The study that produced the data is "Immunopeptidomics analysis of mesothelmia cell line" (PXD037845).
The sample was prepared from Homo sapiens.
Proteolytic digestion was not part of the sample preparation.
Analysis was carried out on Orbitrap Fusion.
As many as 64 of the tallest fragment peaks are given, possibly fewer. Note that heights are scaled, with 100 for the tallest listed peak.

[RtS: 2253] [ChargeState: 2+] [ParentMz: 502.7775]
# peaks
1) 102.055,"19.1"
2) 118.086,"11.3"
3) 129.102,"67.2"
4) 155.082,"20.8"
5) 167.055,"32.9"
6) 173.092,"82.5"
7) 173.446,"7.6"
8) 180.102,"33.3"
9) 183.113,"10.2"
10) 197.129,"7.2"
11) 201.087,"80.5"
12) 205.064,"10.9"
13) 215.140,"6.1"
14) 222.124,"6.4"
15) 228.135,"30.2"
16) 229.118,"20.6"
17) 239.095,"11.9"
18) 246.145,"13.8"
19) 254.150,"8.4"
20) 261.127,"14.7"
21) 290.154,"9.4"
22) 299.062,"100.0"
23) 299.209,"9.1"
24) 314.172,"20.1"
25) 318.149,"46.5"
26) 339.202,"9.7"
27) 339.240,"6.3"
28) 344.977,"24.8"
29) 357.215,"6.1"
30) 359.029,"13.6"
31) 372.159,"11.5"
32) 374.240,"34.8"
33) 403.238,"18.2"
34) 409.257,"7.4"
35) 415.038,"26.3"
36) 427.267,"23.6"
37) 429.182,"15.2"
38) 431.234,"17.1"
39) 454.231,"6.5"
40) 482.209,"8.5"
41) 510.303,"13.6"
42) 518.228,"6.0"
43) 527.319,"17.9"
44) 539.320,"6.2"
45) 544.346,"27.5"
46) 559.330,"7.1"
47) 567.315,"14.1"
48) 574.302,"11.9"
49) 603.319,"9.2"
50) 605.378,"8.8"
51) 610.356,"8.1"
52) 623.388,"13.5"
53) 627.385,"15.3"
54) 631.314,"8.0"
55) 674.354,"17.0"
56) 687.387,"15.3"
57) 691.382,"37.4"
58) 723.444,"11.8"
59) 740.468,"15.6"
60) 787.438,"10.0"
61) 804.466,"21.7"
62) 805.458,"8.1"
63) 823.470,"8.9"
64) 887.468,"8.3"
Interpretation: AELM(+15.99)GLKQV
How sure: 99%
Modified residues: oxidation on M4 | Calculated mass: 1003.5372 Da | Mass error: +3.2 ppm | Bond coverage: 7 of 8 | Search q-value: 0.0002 | Organism: Homo sapiens | Measured neutral mass: 1003.540 Da | Order not shown by the fragments: A1-E2
Peaks accounted for: 118.09 (y1) | 246.15 (y2) | 374.24 (y3) | 544.35 (y5) | 691.38 (y6) | 804.47 (y7) | 201.09 (b2) | 314.17 (b3) | 518.23 (b5) | 631.31 (b6) | 887.47 (b8) | 228.14 (y2-H2O) | 229.12 (y2-NH3) | 357.22 (y3-NH3) | 527.32 (y5-NH3) | 627.39 (y6-CH4SO) | 674.35 (y6-NH3) | 740.47 (y7-CH4SO) | 787.44 (y7-NH3) | 454.23 (b5-CH4SO) | 567.32 (b6-CH4SO) | 823.47 (b8-CH4SO) | 173.09 (a2) | 603.32 (a6) | 299.21 (GLK internal) | 318.15 (LM(+15.99)G internal) | 427.27 (GLKQ internal) | 431.23 (LM(+15.99)GL internal) | 102.06 (Imm-E)